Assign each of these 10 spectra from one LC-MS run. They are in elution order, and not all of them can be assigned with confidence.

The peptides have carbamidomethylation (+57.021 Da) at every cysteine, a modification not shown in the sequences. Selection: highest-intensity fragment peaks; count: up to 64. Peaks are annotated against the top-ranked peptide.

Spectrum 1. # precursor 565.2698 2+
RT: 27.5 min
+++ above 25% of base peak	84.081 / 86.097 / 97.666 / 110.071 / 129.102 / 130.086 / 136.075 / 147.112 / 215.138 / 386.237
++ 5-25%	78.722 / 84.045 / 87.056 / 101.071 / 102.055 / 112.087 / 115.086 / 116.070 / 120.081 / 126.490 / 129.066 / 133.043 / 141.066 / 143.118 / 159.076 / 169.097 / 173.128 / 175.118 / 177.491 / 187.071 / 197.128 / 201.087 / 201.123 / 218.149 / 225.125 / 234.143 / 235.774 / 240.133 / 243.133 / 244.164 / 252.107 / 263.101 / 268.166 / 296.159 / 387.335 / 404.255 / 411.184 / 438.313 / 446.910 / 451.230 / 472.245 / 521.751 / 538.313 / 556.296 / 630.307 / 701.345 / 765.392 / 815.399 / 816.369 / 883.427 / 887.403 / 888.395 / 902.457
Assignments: 147.112 y1, 218.149 y2, 386.237 y4, 630.307 y6, 701.345 y7, 816.369 y8, 887.403 y9, 243.133 b2, 129.102 y1-H2O, 130.086 y1-NH3, 201.123 y2-NH3, 225.125 b2-H2O, 296.159 b3-H2O, 411.184 b4-H2O, 102.055 a1, 215.138 a2, 159.076 int(AD-CO), 169.097 int(PA), 187.071 int(AD), 201.087 int(AE), 240.133 int(PAA), 84.045 immonium E-H2O, 84.081 immonium K-NH3, 86.097 immonium L/I
Call: EIADAEDPAAK
Reliability: 0.95
Runners-up: none
Modifications: none | Elemental formula: C47H76N12O20 | Matched intensity: 62% | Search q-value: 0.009 | Residues whose order the peaks leave open: E1-I2, E6-D7, P8-A9

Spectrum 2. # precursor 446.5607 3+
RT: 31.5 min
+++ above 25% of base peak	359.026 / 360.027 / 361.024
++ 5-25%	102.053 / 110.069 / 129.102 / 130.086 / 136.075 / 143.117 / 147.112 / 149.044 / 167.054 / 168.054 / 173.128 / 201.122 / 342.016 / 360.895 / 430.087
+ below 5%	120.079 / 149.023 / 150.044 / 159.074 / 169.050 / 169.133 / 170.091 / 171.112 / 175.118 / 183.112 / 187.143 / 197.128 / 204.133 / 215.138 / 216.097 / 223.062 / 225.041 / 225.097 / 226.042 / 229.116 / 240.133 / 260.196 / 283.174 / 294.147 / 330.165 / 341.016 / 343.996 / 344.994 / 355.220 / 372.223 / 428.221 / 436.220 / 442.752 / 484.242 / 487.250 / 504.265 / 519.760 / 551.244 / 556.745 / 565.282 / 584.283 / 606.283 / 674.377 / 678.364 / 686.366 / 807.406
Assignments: none made
Call: no peptide assigned

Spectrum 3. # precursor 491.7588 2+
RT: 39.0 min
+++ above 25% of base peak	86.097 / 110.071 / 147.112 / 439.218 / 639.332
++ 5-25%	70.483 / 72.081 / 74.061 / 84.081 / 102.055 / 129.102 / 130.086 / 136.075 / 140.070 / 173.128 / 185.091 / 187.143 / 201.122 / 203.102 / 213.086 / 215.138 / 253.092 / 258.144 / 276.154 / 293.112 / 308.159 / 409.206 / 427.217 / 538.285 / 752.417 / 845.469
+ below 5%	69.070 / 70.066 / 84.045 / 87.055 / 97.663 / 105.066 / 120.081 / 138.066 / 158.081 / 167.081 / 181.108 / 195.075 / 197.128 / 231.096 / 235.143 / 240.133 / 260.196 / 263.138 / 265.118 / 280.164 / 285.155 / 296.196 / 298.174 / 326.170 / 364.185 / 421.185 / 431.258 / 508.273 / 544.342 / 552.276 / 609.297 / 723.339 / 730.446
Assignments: 147.112 y1, 276.154 y2, 439.218 y3, 538.285 y4, 639.332 y5, 752.417 y6, 231.096 b2, 129.102 y1-H2O, 130.086 y1-NH3, 258.144 y2-H2O, 213.086 b2-H2O, 326.170 b3-H2O, 427.217 b4-H2O, 102.055 a1, 203.102 a2, 173.128 int(TV-CO), 187.143 int(TI-CO), 197.128 int(TI-H2O), 201.122 int(TV), 215.138 int(TI), 235.143 int(VY-CO), 263.138 int(VY), 265.118 int(YE-CO), 293.112 int(YE), 364.185 int(TVY), 72.081 immonium V, 74.061 immonium T, 84.045 immonium E-H2O, 84.081 immonium K-NH3, 86.097 immonium L/I, 136.075 immonium Y
Call: ETITVYEK
Reliability: 0.98
Runners-up: none
Modifications: none | Elemental formula: C44H71N9O16 | Matched intensity: 70% | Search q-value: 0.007 | Residues whose order the peaks leave open: E1-T2
Likely co-fragmented peptide: HDSVLGNLK, 2+, precursor 491.77. Ions: 253.092 b2, 260.196 y2, 431.258 y4, 544.342 y5, 552.276 b5, 609.297 b6, 723.339 b7, 730.446 y7, 845.469 y8

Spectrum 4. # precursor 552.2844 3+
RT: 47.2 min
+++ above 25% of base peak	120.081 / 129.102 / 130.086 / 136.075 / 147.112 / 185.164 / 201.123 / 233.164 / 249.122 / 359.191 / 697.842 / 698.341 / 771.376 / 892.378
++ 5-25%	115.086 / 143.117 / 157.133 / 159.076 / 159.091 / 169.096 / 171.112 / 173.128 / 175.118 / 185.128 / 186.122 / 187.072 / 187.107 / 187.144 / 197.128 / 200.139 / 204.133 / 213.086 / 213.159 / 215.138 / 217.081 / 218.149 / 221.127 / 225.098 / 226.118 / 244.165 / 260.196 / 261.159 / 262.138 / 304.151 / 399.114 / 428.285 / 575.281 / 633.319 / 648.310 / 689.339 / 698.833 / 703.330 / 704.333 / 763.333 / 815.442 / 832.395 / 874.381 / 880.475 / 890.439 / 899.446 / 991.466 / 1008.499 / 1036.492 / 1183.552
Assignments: none made
Call: unidentified

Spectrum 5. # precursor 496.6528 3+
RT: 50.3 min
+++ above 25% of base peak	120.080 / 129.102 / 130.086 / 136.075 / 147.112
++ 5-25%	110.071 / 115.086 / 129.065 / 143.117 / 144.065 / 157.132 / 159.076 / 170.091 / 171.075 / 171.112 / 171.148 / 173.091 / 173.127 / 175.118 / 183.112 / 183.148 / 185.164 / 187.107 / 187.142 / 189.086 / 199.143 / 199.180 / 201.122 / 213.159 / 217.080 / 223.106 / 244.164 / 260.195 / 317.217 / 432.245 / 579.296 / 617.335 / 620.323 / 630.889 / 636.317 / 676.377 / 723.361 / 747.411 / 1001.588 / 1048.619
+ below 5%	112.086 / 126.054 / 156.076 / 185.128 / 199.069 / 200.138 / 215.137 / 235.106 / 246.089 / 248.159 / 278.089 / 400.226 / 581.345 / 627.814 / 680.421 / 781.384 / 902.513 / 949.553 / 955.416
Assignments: 147.112 y1, 260.195 y2, 949.553 y8, 1048.619 y9, 630.889 y11++, 680.421 y12++, 129.102 y1-H2O, 130.086 y1-NH3, 110.071 immonium H, 112.086 immonium R-NH3
Call: KVVIVGLRPEHIK
Reliability: 0.90
Runners-up: none
Modifications: none | Elemental formula: C69H122N20O16 | Matched intensity: 35% | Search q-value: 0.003 | Residues whose order the peaks leave open: V3-I4, G6-H11

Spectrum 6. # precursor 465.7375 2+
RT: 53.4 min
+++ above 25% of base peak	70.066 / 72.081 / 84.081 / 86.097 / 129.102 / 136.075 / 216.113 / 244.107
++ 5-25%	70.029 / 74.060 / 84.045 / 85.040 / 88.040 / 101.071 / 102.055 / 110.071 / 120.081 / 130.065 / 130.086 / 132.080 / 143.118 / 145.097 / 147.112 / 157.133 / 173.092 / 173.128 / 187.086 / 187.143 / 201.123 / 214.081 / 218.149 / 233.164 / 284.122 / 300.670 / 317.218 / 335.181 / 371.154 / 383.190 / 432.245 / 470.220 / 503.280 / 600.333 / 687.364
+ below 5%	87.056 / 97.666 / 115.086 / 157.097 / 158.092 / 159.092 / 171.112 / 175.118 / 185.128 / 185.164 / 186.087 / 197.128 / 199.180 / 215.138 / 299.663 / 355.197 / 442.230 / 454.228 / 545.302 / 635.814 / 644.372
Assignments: 147.112 y1, 218.149 y2, 317.218 y3, 432.245 y4, 503.280 y5, 600.333 y6, 300.670 y6++, 687.364 y7, 244.107 b2, 129.102 y1-H2O, 130.086 y1-NH3, 201.123 y2-NH3, 335.181 y7-H2O++, 216.113 a2, 284.122 int(PAD), 371.154 int(SPAD), 383.190 int(PADV), 454.228 int(PADVA), 70.066 immonium P, 72.081 immonium V, 84.081 immonium K-NH3, 88.040 immonium D, 159.092 immonium W
Call: GWSPADVAK
Reliability: 0.99
Runners-up: none
Modifications: none | Elemental formula: C42H63N11O13 | Matched intensity: 46% | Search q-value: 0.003 | Residues whose order the peaks leave open: G1-W2

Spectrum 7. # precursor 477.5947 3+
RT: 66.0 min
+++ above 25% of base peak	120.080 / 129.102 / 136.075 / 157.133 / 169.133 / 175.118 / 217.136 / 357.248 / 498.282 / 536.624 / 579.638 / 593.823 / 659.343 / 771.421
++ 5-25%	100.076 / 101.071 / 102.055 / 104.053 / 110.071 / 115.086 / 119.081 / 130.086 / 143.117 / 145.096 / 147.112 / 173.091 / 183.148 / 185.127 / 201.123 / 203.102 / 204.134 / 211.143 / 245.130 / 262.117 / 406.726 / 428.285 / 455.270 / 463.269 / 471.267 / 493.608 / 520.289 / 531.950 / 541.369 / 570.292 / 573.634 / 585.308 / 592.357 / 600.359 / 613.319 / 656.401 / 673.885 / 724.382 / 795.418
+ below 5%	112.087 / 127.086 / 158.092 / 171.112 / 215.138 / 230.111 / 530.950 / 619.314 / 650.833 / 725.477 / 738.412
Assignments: 175.118 y1, 471.267 y4, 585.308 y5, 406.726 y7++, 463.269 y8++, 520.289 y9++, 593.823 y10++, 659.343 y11++, 245.130 b2, 158.092 y1-NH3, 724.382 y6-NH3, 795.418 y7-NH3, 650.833 y11-NH3++, 217.136 a2, 455.270 int(NLAR), 101.071 immonium Q, 104.053 immonium M, 112.087 immonium R-NH3, 120.080 immonium F
Call: IMFNLARNPQAR
Reliability: 0.99
Runners-up: none
Modifications: none | Elemental formula: C62H103N21O16S | Matched intensity: 36% | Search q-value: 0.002 | Residues whose order the peaks leave open: A6-R7, P9-A11

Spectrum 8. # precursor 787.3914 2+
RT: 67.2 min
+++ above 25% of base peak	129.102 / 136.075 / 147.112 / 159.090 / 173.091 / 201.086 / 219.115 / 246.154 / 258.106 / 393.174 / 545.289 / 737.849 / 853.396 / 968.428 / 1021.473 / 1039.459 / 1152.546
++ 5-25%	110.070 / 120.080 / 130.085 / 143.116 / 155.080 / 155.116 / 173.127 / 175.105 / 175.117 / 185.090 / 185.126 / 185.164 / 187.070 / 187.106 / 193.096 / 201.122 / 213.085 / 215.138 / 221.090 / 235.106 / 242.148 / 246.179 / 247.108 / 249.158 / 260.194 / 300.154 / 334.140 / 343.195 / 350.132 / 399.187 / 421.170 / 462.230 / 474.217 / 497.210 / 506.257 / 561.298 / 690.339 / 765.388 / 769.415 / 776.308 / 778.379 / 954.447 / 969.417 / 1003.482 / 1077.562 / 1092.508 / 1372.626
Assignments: none made
Call: no confident match

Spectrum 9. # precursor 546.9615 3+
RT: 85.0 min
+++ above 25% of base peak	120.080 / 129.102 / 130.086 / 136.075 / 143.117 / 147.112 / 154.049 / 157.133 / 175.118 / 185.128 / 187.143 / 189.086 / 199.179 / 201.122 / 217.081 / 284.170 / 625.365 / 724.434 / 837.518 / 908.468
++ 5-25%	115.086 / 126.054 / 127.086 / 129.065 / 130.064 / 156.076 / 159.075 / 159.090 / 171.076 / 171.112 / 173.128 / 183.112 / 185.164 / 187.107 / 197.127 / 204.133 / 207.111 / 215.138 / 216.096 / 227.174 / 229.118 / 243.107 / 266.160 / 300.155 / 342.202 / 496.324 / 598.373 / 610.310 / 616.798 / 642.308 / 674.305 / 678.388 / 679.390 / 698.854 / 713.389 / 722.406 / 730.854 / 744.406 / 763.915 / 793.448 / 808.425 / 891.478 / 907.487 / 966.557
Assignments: 147.112 y1, 284.170 y2, 496.324 y4, 625.365 y5, 724.434 y6, 837.518 y7, 966.557 y8, 217.081 b2, 129.102 y1-H2O, 130.086 y1-NH3, 266.160 y2-H2O, 189.086 a2, 342.202 int(ELV)
Call: SELTNQELVELVHK
Reliability: 0.99
Runners-up: none
Modifications: none | Elemental formula: C71H119N19O25 | Matched intensity: 35% | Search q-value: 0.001 | Residues whose order the peaks leave open: S1-E2, L3-Q6, L11-V12

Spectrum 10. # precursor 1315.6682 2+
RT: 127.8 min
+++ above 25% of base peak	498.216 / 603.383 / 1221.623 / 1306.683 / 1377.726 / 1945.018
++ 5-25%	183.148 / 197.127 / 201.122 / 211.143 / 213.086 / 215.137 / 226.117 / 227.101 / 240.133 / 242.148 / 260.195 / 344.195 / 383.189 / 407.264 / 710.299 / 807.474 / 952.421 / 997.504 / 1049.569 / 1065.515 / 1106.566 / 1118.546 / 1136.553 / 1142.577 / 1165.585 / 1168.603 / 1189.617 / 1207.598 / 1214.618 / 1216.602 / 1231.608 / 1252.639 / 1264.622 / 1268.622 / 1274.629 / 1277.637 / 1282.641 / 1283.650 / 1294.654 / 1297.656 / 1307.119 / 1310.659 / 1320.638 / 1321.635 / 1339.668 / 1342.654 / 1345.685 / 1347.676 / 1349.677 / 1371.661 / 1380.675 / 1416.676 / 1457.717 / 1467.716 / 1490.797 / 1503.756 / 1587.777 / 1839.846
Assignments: 260.195 y2, 407.264 y3, 603.383 y5, 807.474 y7, 1306.683 y12, 1377.726 y13, 1490.797 y14, 1945.018 y18, 1221.623 y23++, 383.189 b4, 1307.119 p-NH3++, 242.148 int(IAG), 344.195 int(FPV), 498.216 int(PPSTD)
Call: STPPSTDPDELIAGAEEIGFPVFIK
Reliability: 0.90
Runners-up: none
Modifications: none | Elemental formula: C120H184N26O40 | Matched intensity: 41% | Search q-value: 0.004 | Residues whose order the peaks leave open: S1-T2, S5-D7, P8-L11, G14-I18, G19-F20, P21-V22, I24-K25

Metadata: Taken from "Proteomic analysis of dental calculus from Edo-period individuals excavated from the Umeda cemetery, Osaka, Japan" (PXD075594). Palaeoproteomic analysis of dental calculus from premodern commoners buried in an urban cemetery, used to identify dietary proteins and assess the accessibility of food items. Calculus from each individual was extracted separately, and EDTA and pellet fractions were analysed by LC-MS/MS alongside bone collagen stable isotope analysis. Sample details: organism: Homo sapiens; material: dental calculus (archaeological). Proteolytic enzyme: trypsin. Tandem mass spectra were obtained on Q Exactive Plus by means of HCD fragmentation.